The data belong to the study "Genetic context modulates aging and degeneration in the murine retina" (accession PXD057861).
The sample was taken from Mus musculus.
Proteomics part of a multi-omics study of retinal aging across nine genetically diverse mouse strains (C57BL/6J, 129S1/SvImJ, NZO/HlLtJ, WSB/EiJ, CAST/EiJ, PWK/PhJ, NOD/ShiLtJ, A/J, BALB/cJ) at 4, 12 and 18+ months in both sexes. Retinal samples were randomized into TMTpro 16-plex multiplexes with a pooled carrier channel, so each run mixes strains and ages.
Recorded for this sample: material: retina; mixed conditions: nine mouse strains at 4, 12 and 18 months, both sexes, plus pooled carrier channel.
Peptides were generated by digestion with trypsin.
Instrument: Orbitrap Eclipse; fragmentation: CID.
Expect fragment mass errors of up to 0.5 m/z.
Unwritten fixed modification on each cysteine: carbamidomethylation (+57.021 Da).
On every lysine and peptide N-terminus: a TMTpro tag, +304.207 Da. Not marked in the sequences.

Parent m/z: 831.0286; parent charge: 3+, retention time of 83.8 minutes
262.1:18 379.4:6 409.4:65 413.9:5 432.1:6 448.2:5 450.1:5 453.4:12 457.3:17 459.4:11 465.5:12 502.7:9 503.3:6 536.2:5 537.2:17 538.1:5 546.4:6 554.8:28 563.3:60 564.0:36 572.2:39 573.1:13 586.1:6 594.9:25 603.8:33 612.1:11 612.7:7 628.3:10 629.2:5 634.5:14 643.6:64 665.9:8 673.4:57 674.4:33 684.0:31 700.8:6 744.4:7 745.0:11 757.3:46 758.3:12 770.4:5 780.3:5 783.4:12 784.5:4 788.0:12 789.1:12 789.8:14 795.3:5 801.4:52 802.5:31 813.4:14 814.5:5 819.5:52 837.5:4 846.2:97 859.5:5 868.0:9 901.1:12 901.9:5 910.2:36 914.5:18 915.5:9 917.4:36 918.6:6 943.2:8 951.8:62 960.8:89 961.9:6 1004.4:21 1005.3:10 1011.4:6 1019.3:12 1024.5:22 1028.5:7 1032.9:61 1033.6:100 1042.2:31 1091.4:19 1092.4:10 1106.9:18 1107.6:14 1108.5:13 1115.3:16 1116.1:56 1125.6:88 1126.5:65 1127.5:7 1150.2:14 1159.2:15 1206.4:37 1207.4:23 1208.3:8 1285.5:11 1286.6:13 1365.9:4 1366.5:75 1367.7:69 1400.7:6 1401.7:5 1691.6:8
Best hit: CYECSSDCPNLQTYFSR
How sure: 0.99
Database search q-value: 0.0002 | Observed mass: 2490.064 Da
Annotation: 262.1 [y(2)], 409.4 [y(3)], 572.2 [y(4)], 673.4 [y(5)], 801.4 [y(6)], 914.5 [y(7)], 1028.5 [y(8)], 1125.6 [y(9)], 563.3 [y(9)^2+], 1285.5 [y(10)], 643.6 [y(10)^2+], 1400.7 [y(11)], 700.8 [y(11)^2+], 744.4 [y(12)^2+], 788.0 [y(13)^2+], 868.0 [y(14)^2+], 628.3 [b(2)], 757.3 [b(3)], 917.4 [b(4)], 459.4 [b(4)^2+], 1004.4 [b(5)], 502.7 [b(5)^2+], 1091.4 [b(6)], 1206.4 [b(7)], 1366.5 [b(8)], 684.0 [b(8)^2+], 789.8 [b(10)^2+], 846.2 [b(11)^2+], 910.2 [b(12)^2+], 960.8 [b(13)^2+], 1042.2 [b(14)^2+], 1115.3 [b(15)^2+], 1159.2 [b(16)^2+], 783.4 [y(6)-18], 634.5 [y(10)-18^2+], 780.3 [b(10)-18^2+], 901.1 [b(12)-18^2+], 1032.9 [b(14)-18^2+], 1150.2 [b(16)-18^2+], 573.1 [y(4) iso1], 629.2 [b(2) iso1], 674.4 [y(5) iso1], 758.3 [b(3) iso1], 784.5 [y(6)-18 iso1], 802.5 [y(6) iso1], 915.5 [y(7) iso1], 918.6 [b(4) iso1], 1005.3 [b(5) iso1], 1092.4 [b(6) iso1], 1126.5 [y(9) iso1], 1207.4 [b(7) iso1], 1367.7 [b(8) iso1], 1401.7 [y(11) iso1]